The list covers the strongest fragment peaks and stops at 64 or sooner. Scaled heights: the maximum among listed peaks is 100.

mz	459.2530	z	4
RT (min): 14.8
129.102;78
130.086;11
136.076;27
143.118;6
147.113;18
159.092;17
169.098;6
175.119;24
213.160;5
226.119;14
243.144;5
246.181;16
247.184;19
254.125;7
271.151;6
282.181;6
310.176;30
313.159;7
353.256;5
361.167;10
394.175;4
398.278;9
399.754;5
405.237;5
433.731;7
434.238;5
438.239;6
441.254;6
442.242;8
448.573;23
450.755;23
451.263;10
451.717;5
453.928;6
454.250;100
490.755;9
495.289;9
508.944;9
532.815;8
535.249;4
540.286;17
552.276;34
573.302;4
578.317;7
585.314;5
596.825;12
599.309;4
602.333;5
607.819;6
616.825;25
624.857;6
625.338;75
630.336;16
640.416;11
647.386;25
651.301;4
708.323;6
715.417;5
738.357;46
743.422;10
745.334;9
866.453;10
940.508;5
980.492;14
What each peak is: 147.113 is y1 +K; 310.176 is y2 +Y; 651.301 is y5 +PED; 708.323 is y6 +G; 313.159 is y8(3+) +TK; 599.309 is y10(2+) +IF; 578.317 is y15(3+); 508.944 is b14(3+); 129.102 is y1-18; 130.086 is y1-17; 136.076 is immonium Y
Candidate: TGKRPPIFTKGPEDYK (confidence 0.90)
Formula: C84H132N22O24 | Calculated monoisotopic mass: 1832.9785 Da | Precursor mass error: +2.4 ppm | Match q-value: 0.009 | Source protein: Glycosyl hydrolase family 109 protein 1 (Amuc_0017, B2UL75) | Position in protein: 123-138 | Organism: Akkermansia muciniphila | Neutral mass: 1832.983 Da | Order not fixed by the main ion series: G2-P6, I7-F8, T9-K10, P12-D14
Probably mixed in: KGLVNKWNQYK, charge 3, m/z 459.93; its peaks: 398.278 is b4; 552.276 is y4; 640.416 is b6; 738.357 is y5; 866.453 is y6; 980.492 is y7

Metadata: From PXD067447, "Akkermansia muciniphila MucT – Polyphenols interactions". The sample is from Akkermansia muciniphila ATCC BAA-835. The sample: strain: MucT (ATCC BAA-835); material: cells; medium: basal medium; treatment: vehicle control; time: 21 h. Proteins were proteolysed with trypsin. The mass spectrometer used was Orbitrap Exploris 480, with HCD as the fragmentation method.